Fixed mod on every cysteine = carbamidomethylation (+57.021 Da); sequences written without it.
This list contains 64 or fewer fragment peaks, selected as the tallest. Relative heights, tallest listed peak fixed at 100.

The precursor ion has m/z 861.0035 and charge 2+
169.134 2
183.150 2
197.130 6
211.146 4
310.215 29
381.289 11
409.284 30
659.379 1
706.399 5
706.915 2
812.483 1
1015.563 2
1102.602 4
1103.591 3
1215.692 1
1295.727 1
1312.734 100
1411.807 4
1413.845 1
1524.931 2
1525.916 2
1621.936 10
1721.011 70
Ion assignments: 659.379 y6; 1015.563 y9 +GWI; 1102.602 y10 +S; 1215.692 y11 +I; 1312.734 y12 +P; 1411.807 y13 +V; 706.399 y13^2; 1621.936 y15 +PI; 197.130 b2 +VP; 310.215 b3 +I; 409.284 b4 +V; 169.134 a2; 381.289 a4; 1721.011 prec; 183.150 internal-PI-28; 211.146 internal-PI
Proposed sequence: VPIVPISGWIGDNLLK
Confidence in the match: 0.99
Also possible: n/a
Modified residues: none | Chemical formula: C82H133N19O21 | Precursor mass error: +0.1 ppm | Matched intensity: 96% | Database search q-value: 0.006 | Protein: Elongation factor 1 alpha-like protein (C1K9U9) | Position in protein: 190-205 | Precursor neutral mass: 1719.992 Da | Order not fixed by the main ion series: G8-I10, G11-K16

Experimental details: The origin of the sample is Diplonema papillatum. The study examines the composition of the mitochondrial pyruvate dehydrogenase complex in the marine diplonemid Paradiplonema papillatum, where the usual E1 subunit is replaced by a prokaryote-derived aceE protein. Whole cells, cytosol and purified mitochondria were each analysed label-free in four biological replicates with two technical replicates, to assess protein abundance and mitochondrial enrichment. Conditions of this sample: strain: ATCC 50162; material: cells; medium: ocean salt medium with 1% horse serum and 0.04% yeast extract; time: late exponential phase. Cleaved with trypsin. The spectra were recorded on LTQ Orbitrap Elite. Processing: isotope clusters collapsed and converted to charge 1; other peaks left as measured.